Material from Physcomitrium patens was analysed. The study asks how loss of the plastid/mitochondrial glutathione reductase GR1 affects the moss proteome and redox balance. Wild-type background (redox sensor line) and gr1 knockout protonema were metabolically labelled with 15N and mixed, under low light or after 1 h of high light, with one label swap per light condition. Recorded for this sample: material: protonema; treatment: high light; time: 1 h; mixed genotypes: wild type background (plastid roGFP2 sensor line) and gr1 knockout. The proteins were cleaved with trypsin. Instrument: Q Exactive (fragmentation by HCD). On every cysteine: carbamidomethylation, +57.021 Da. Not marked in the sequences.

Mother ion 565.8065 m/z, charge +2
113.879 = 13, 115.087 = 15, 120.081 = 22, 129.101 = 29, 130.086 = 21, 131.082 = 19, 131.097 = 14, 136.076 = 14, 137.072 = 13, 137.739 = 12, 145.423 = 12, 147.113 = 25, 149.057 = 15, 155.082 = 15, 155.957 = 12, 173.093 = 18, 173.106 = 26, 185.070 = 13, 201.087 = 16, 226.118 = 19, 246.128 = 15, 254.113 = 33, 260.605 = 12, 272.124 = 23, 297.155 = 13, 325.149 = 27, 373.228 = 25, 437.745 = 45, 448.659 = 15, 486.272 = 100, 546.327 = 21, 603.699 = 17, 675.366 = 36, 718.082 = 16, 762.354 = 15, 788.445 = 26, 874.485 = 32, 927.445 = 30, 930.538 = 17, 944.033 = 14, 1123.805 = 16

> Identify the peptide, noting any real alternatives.
EAAALEASLQK
Confidence: 99%

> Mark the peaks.
y1-18 (129.101); y1-17 (130.086); y1 (147.113); a2 (173.093); b2 (201.087); b3-18 (254.113); b3 (272.124); b4-18 (325.149); y5 (546.327); y6 (675.366); y7 (788.445)